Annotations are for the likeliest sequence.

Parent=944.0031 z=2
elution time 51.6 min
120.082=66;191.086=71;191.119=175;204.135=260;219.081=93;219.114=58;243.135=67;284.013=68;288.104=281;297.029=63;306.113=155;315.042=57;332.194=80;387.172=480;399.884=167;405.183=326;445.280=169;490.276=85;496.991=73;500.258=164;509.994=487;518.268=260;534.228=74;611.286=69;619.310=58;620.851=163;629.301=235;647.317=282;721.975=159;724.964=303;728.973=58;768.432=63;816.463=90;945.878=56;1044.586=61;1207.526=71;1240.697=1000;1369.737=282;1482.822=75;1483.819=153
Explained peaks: y12 (1240.697); b4-H2O (387.172); b4 (405.183); b6 (647.317); y13 (1369.737); b3-H2O (288.104); y2 (204.135); b5 (518.268); b6-H2O (629.301); y4 (445.280); b5-H2O (500.258); y12 2+ (620.851); b3 (306.113); b2 (219.081); y8 (816.463); y3 (332.194); y14 (1482.822); a2 (191.086); internal-IE (243.135)
Ranking: {"SMSVIEPVVENSGILQGK": 0.99}
PTMs: none
Molecular formula: C81H139N21O28S
Calculated monoisotopic mass: 1885.9819 Da
Bond coverage: 9 of 17

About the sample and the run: This one is from Homo sapiens. Fragment ions were generated by HCD.